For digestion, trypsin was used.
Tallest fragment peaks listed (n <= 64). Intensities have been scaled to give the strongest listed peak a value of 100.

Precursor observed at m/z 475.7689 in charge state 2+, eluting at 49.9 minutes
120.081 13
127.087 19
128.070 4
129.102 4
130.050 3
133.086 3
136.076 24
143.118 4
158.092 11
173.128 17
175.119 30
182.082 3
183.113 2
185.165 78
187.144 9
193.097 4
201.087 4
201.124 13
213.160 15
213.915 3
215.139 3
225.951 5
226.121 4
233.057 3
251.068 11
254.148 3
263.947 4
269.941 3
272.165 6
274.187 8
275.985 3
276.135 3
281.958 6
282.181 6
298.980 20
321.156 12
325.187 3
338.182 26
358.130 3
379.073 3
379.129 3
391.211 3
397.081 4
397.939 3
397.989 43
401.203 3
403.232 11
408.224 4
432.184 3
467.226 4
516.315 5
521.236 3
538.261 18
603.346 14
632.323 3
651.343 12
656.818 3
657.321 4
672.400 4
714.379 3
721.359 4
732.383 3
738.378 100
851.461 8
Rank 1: VISLAEYR (near certain)
Molecular formula: C43H71N11O13
Calculated monoisotopic mass: 949.5233 Da
Explained intensity: 59%
Organism: Salpingoeca rosetta
Observed mass: 949.523 Da
Marked peaks:
120.081 13 ?
127.087 19 ?
128.070 4 ?
129.102 4 ?
130.050 3 ?
133.086 3 ?
136.076 24 immonium Y
143.118 4 ?
158.092 11 y1-NH3
173.128 17 internal IS-CO
175.119 30 y1
182.082 3 ?
183.113 2 internal IS-H2O
185.165 78 a2
187.144 9 ?
193.097 4 ?
201.087 4 internal AE
201.124 13 internal IS
213.160 15 b2
213.915 3 ?
215.139 3 ?
225.951 5 ?
226.121 4 ?
233.057 3 ?
251.068 11 ?
254.148 3 ?
263.947 4 ?
269.941 3 ?
272.165 6 ?
274.187 8 ?
275.985 3 ?
276.135 3 ?
281.958 6 ?
282.181 6 b3-H2O
298.980 20 ?
321.156 12 y2-NH3
325.187 3 ?
338.182 26 y2
358.130 3 ?
379.073 3 ?
379.129 3 ?
391.211 3 ?
397.081 4 ?
397.939 3 ?
397.989 43 ?
401.203 3 internal SLAE
403.232 11 ?
408.224 4 ?
432.184 3 ?
467.226 4 y3
516.315 5 ?
521.236 3 y4-NH3
538.261 18 y4
603.346 14 ?
632.323 3 ?
651.343 12 y5
656.818 3 ?
657.321 4 ?
672.400 4 ?
714.379 3 ?
721.359 4 ?
732.383 3 ?
738.378 100 y6
851.461 8 y7